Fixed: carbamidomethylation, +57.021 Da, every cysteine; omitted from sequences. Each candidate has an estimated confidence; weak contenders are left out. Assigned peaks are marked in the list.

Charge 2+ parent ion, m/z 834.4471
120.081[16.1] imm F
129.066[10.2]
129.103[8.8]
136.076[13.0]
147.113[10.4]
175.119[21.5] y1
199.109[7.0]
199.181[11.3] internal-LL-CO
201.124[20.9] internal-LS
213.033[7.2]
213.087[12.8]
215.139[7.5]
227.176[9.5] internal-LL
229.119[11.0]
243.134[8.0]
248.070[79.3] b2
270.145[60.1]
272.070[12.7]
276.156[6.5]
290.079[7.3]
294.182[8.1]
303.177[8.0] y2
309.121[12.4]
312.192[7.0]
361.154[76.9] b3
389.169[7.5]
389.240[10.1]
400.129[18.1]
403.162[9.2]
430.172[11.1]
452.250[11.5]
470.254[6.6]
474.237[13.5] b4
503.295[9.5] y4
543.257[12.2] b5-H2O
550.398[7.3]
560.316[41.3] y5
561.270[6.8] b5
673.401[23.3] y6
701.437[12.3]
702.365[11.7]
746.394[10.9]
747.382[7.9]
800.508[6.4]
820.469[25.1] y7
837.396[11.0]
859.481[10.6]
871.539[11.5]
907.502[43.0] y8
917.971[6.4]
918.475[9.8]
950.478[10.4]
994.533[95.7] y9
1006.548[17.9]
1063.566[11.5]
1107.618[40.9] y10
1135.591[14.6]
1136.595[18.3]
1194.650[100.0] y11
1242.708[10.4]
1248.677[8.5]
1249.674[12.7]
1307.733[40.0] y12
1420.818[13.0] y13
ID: SCLLSLSSFLGSIQR
Conf.: very strong
Alternatives: -
PTMs: only the fixed ones | Matched intensity: 59% | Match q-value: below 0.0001 | From protein: Glutamate dehydrogenase (GPY51_12675, A0A6L9JT33) | Protein's organism: Photorhabdus laumondii

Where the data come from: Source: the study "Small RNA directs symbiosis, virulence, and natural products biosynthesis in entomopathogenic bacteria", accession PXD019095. Origin (species): Photorhabdus laumondii. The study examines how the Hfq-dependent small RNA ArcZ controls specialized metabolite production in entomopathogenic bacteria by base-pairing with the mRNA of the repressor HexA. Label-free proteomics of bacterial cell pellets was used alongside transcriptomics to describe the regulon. Protein cleavage by trypsin. Measurements were performed with Q Exactive as the instrument.